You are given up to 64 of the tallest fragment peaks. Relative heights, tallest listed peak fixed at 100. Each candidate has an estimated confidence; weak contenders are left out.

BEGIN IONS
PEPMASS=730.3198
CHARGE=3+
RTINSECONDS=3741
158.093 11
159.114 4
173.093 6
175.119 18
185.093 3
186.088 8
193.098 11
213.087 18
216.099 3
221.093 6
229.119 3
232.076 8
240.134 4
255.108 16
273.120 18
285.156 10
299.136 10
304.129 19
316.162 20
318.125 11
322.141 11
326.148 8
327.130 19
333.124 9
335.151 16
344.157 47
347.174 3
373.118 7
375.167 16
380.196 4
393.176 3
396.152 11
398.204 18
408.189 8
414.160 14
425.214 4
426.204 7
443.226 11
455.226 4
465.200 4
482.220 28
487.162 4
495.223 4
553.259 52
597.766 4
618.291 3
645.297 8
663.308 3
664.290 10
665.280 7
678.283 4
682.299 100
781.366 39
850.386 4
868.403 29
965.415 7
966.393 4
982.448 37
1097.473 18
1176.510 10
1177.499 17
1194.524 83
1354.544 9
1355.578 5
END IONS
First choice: GTNAVGYTAC[Carbamidomethyl]PDNSVEAFC[Carbamidomethyl]R (0.99)
Mods: carbamidomethylation on C10 and carbamidomethylation on C19
Molecular formula: C90H137N27O33S2
Calculated mass: 2187.9314 Da
Explained intensity: 89%
Cleavages seen: 15 of 19
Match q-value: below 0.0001
Source protein: pyruvate carboxylase (BN1205_032410, V4YQK1)
Residues: 859-878
Protein's organism: Toxoplasma gondii
Measured neutral mass: 2187.938 Da
Residues the ladder does not order: G1-N3, G6-Y7, T8-A9
Fragment annotation:
| m/z | ion |
|---|---|
| 158.093 | y1-NH3 |
| 173.093 | int(TA) |
| 175.119 | y1 |
| 185.093 | int(PD-CO) |
| 186.088 | int(NA) |
| 193.098 | int(GY-CO) |
| 213.087 | int(PD) |
| 216.099 | int(TN) |
| 221.093 | int(GY) |
| 229.119 | int(VE) |
| 232.076 | int(AC[Carbamidomethyl]) |
| 255.108 | b3-H2O |
| 273.120 | b3 |
| 285.156 | int(NAV) |
| 304.129 | int(GYT-H2O) |
| 316.162 | a4 |
| 318.125 | y2-NH3 |
| 322.141 | int(GYT) |
| 326.148 | b4-H2O |
| 327.130 | b4-NH3 |
| 333.124 | int(TAC[Carbamidomethyl]) |
| 335.151 | y2 |
| 344.157 | b4 |
| 373.118 | int(C[Carbamidomethyl]PD) |
| 393.176 | int(GYTA) |
| 414.160 | int(PDNS) |
| 425.214 | b5-H2O |
| 426.204 | b5-NH3 |
| 443.226 | b5 |
| 482.220 | y3 |
| 487.162 | int(C[Carbamidomethyl]PDN) |
| 553.259 | y4 |
| 597.766 | y10²⁺ |
| 645.297 | b7-H2O |
| 663.308 | b7 |
| 664.290 | y5-H2O |
| 665.280 | y5-NH3 |
| 682.299 | y5 |
| 781.366 | y6 |
| 850.386 | y7-H2O |
| 868.403 | y7 |
| 965.415 | y8-NH3 |
| 982.448 | y8 |
| 1097.473 | y9 |
| 1176.510 | y10-H2O |
| 1177.499 | y10-NH3 |
| 1194.524 | y10 |
| 1354.544 | y11 |

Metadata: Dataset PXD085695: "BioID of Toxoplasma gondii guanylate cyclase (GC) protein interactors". This one is from Toxoplasma gondii RH. Sample conditions: strain: RH; material: tachyzoites (purified from human foreskin fibroblasts); treatment: biotin 160 µM; time: 18 h; medium: D10 medium on human foreskin fibroblasts; extract: streptavidin pull-down of biotinylated proteins, on-bead trypsin digest. Proteins were subjected to digestion with trypsin. Spectrometer: Q Exactive.